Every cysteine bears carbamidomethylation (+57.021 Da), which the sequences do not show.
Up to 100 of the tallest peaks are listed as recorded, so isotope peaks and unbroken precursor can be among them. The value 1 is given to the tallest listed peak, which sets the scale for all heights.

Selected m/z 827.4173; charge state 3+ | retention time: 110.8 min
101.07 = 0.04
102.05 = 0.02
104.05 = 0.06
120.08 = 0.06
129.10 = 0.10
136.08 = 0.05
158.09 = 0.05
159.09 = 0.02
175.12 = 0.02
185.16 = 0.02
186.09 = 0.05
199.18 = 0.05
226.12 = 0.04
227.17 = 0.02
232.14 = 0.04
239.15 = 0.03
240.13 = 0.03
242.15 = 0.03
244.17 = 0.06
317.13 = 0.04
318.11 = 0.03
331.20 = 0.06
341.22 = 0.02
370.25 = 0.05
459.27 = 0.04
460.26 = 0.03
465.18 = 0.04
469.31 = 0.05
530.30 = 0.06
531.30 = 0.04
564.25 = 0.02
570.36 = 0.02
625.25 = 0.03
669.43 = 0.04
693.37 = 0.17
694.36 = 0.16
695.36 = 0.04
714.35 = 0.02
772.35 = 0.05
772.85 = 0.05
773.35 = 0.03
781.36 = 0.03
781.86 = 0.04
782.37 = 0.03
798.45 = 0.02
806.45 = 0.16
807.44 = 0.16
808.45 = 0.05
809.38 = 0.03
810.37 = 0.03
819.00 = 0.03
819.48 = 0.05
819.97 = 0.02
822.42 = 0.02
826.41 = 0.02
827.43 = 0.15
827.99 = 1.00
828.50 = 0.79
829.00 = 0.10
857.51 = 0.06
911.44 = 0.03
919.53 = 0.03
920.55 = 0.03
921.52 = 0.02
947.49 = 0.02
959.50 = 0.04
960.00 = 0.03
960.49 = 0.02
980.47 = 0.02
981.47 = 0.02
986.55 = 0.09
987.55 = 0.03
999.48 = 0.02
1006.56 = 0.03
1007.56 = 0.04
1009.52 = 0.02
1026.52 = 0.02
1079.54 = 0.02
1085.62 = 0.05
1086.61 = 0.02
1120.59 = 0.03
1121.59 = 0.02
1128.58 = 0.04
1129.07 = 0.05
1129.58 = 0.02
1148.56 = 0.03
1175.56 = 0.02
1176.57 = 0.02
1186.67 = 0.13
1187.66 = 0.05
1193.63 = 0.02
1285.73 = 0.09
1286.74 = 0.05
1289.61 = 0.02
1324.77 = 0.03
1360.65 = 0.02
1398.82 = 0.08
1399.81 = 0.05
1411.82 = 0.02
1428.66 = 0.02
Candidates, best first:
1. N(+0.98)AMFVPHYTLNANSIIYALNGR, 95%
Modified residues: deamidation on N1
Calculated monoisotopic mass: 2479.2318 Da
Precursor mass error: -0.7 ppm
Share of listed intensity explained: 19%
Bond coverage: 14 of 21
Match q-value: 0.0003
Order taken from the database: N1-M3, P6-L10, L19-N20
What each peak is: 175.12 y1 | 232.14 y2 | 459.27 y4 | 530.30 y5 | 693.37 y6 | 806.45 y7 | 919.53 y8 | 1006.56 y9 | 318.11 b3 | 465.18 b4 | 564.25 b5 | 1175.56 b10 | 1289.61 b11 | 1360.65 b12 | 781.36 b14++ | 158.09 y1-NH3 | 772.35 b14-H2O++ | 772.85 b14-NH3++ | 104.05 immonium M | 120.08 immonium F | 136.08 immonium Y | 781.86 b14++ isotope | 920.55 y8 isotope | 1176.57 b10 isotope

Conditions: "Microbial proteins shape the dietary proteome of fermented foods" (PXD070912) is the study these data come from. Experimental condition: material: tempeh; extract: SDS lysate, S-Trap tryptic peptides. For digestion, trypsin was used. Setup: Orbitrap Exploris 480, HCD.